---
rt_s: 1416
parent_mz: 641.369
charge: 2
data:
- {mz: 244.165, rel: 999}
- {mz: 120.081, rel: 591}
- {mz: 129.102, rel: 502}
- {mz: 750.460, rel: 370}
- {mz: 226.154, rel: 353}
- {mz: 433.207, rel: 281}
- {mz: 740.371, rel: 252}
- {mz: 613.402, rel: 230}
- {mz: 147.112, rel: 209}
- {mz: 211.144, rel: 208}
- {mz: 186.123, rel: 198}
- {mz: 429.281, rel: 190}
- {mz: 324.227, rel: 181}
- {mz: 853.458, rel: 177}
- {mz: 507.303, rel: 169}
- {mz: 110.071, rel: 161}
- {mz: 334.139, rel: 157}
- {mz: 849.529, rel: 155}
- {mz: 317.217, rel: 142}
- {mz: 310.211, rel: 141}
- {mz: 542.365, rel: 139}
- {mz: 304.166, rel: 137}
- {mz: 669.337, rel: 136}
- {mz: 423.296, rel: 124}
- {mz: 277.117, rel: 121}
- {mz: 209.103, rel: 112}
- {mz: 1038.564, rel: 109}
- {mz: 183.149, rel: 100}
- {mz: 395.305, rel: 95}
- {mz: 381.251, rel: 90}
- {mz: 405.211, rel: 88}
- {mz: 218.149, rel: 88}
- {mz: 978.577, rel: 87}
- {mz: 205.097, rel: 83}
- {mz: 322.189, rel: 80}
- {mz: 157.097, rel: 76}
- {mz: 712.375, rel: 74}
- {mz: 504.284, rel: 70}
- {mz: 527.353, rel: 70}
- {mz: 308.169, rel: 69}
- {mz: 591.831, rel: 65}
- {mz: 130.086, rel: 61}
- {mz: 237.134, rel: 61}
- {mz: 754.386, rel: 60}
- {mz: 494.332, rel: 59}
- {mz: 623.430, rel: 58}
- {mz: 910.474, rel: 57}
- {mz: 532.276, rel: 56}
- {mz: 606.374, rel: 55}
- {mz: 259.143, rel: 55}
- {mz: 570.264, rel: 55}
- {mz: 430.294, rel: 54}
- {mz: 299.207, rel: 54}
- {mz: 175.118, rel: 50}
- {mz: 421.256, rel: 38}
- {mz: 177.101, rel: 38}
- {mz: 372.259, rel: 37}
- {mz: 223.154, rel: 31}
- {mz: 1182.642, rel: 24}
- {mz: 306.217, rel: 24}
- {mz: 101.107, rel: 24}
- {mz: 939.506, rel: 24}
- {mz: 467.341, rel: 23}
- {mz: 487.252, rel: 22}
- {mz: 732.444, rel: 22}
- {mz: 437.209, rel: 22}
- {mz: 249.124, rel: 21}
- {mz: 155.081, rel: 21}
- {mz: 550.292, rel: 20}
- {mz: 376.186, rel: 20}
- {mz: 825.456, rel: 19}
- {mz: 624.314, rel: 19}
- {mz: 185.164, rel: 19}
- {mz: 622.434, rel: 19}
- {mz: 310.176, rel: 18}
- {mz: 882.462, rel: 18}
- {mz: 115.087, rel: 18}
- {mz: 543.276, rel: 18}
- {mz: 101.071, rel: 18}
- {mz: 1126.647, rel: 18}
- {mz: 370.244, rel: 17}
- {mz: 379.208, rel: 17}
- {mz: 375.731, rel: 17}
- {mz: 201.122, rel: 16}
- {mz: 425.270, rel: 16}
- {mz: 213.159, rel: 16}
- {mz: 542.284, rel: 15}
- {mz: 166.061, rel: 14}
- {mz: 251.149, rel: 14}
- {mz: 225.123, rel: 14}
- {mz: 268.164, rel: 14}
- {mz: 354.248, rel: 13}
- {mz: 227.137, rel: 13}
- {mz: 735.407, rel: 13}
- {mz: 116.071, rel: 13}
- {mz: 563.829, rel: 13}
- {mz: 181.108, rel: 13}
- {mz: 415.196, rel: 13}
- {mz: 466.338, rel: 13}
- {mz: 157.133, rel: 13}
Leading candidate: VGFEVHAIGKPK
How sure: high
Molecular formula: C60H96N16O15
Neutral mass: 1280.723 Da
Stretches of unproven order: none
Marked peaks:
147.112,y1
244.165,y2
372.259,y3
429.281,y4
542.365,y5
613.402,y6
750.460,y7
375.731,y7(2+)
849.529,y8
425.270,y8(2+)
978.577,y9
591.831,y11(2+)
157.097,b2
304.166,b3
433.207,b4
532.276,b5
669.337,b6
740.371,b7
853.458,b8
910.474,b9
1038.564,b10
130.086,y1-NH3
226.154,y2-H2O
227.137,y2-NH3
354.248,y3-H2O
415.196,b4-H2O
129.102,a2
405.211,a4
712.375,a7
825.456,a8
177.101,GF-CO internal
181.108,HA-CO internal
186.123,GK internal
205.097,GF internal
209.103,HA internal
237.134,VH internal
249.124,FE-CO internal
277.117,FE internal
299.207,IGK internal
308.169,VHA internal
322.189,HAI internal
334.139,GFE internal
370.244,AIGK internal
376.186,FEV internal
379.208,HAIG internal
421.256,VHAI internal
101.107,Imm-K
110.071,Imm-H
120.081,Imm-F

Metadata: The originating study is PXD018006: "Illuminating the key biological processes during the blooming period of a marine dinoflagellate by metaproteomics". The sample analysed here came from Prorocentrum donghaiense. Experimental condition: material: cells (field phytoplankton); setting: coastal sea, dinoflagellate bloom area; extract: tryptic peptides, high-pH reversed-phase fraction. Digestion of the proteins employed trypsin. Tandem mass spectra were obtained on Q Exactive HF by means of HCD fragmentation.